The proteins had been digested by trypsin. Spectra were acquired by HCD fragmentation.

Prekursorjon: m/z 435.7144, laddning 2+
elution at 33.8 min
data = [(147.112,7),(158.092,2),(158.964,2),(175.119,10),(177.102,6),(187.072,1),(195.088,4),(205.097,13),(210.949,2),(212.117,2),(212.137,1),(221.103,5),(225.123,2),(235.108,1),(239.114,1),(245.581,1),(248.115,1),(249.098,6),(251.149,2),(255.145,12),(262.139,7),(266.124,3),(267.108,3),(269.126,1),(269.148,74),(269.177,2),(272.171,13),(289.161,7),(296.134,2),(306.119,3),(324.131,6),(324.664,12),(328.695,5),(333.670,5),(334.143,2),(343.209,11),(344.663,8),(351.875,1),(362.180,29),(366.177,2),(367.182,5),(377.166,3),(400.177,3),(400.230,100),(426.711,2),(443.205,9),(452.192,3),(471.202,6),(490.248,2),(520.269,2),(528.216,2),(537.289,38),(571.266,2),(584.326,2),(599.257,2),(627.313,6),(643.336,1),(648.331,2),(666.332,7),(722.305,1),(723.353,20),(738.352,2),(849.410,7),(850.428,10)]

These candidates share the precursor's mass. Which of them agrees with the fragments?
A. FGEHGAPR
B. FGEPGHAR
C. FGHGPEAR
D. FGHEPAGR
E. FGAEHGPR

A.

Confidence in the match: 0.99
What each peak is: 175.119: y1; 272.171: y2; 343.209: y3; 400.230: y4; 537.289: y5; 269.148: y5^2; 666.332: y6; 333.670: y6^2; 723.353: y7; 362.180: y7^2; 205.097: b2; 334.143: b3; 471.202: b4; 528.216: b5; 599.257: b6; 158.092: y1-NH3; 255.145: y2-NH3; 324.664: y6-H2O^2; 177.102: a2; 443.205: a4; 571.266: a6; 426.711: prec-H2O^2; 187.072: internal-GE; 195.088: internal-HG; 239.114: internal-EH-CO; 249.098: internal-EH-H2O; 266.124: internal-HGA; 267.108: internal-EH; 306.119: internal-GEH-H2O; 324.131: internal-GEH